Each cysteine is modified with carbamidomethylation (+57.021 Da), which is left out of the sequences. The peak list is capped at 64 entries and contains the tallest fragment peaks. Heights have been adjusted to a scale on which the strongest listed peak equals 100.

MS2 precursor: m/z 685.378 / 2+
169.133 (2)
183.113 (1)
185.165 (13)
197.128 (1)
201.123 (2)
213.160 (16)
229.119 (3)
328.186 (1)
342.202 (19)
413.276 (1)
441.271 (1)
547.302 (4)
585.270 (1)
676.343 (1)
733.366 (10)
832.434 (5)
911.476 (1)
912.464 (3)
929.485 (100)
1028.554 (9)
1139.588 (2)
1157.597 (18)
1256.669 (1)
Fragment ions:
- int(VP-CO), 169.13
- a(2), 185.17
- int(VP), 197.13
- int(VE-CO), 201.12
- b(2), 213.16
- int(VE), 229.12
- int(VEV), 328.19
- b(3), 342.20
- a(4), 413.28
- b(4), 441.27
- y(5), 547.30
- int(PVGEAM), 585.27
- y(6), 676.34
- y(7), 733.37
- y(8), 832.43
- y(9)-H2O, 911.48
- y(9)-NH3, 912.46
- y(9), 929.49
- y(10), 1028.55
- y(11)-H2O, 1139.59
- y(11), 1157.60
- y(12), 1256.67
Possible identities:
- IVEVPVGEAMIGR 99%
Molecular formula: C60H104N16O18S; Explained intensity: 99%; Backbone bonds with an ion: 8 of 12; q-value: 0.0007; Order not fixed by the main ion series: A9-R13

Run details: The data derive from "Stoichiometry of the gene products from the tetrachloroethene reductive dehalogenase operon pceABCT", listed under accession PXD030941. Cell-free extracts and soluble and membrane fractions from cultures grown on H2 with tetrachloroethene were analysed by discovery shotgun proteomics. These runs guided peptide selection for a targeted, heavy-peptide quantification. Proteins were subjected to digestion with trypsin. Measured on Orbitrap Exploris 480.